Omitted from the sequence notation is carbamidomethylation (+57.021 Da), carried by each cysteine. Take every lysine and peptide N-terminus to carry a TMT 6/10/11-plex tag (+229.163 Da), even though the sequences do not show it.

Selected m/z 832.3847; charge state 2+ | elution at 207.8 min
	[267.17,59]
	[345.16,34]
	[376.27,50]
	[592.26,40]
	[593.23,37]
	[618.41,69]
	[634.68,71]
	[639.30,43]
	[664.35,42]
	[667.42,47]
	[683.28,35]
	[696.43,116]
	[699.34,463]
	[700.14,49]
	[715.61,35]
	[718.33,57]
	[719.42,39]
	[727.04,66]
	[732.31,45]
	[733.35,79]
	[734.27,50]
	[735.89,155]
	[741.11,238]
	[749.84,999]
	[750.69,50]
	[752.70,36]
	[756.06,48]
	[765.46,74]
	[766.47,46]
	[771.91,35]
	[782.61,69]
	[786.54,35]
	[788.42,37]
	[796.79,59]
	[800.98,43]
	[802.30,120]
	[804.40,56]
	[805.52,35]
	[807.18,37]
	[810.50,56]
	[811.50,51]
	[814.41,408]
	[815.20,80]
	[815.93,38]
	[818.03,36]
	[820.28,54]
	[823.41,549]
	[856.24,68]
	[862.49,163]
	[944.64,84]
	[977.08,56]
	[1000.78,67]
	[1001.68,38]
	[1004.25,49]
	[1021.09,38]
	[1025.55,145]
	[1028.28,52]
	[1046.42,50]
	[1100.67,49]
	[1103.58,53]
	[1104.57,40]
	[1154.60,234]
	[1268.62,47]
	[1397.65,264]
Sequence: QIFDEYENETF
Probability correct: 99%
Precursor mass error: -4.1 ppm | Bond coverage: 7 of 10 | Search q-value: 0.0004 | Cleavage: one end was not made by the enzyme | Residues whose order the peaks leave open: Q1-F3, T10-F11
Ions assigned:
ion	m/z
prec-H2O++	823.41
b9	1397.65
b7	1154.60
b5	862.49
b6	1025.55
y6	802.30
b4	733.35
b3	618.41
y2	267.17
y8	1046.42
b8	1268.62
y5	639.30

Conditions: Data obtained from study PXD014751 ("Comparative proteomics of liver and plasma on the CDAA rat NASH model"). This one is from Rattus norvegicus. Sample conditions: strain: Han Wistar (RjHan:WI); time: 12 weeks on diet; diet: CDAA and CSAA animals mixed in one TMT plex. Proteolysis was carried out with trypsin. Tandem mass spectra were obtained on Orbitrap Fusion Lumos by means of CID fragmentation. MS2 resolution: low (0.5 m/z tolerance).